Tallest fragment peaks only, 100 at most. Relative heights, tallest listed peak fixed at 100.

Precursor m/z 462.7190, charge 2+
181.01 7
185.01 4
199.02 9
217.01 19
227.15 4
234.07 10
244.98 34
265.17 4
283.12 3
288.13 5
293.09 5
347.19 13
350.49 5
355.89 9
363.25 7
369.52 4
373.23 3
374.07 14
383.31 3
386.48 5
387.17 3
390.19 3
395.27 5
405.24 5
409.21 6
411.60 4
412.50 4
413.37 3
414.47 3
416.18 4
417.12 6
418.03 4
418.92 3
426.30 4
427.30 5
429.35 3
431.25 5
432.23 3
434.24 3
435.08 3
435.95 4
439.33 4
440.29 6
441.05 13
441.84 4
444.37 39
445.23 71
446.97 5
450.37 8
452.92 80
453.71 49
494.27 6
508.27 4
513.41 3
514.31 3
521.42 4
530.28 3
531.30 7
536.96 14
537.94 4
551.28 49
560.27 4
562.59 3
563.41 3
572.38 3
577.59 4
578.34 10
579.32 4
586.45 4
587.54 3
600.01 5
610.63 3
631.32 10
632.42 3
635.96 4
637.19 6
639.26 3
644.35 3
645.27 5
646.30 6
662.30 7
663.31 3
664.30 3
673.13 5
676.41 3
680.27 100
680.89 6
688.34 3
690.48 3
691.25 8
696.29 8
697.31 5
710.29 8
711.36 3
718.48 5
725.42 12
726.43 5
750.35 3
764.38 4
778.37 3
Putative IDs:
1. DEEGFLSK [0.99]
Mods: none; Chemical formula: C40H61N9O16; Calculated mass: 923.4236 Da; Error: -0.2 ppm; Intensity explained: 29%; Bonds covered: 6 of 7; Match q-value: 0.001; Order not shown by the fragments: D1-E2
Interpreted peaks: 217.01 a2+ | 234.07 y2+ | 244.98 b2+ | 347.19 y3+ | 374.07 b3+ | 494.27 y4+ | 551.28 y5+ | 662.30 y6-H2O+ | 680.27 y6+ | 691.25 b6+ | 778.37 b7+

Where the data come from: Digestion was done with trypsin. MS/MS on LTQ Orbitrap Velos, fragmentation by CID. MS2 resolution: low (0.5 m/z tolerance).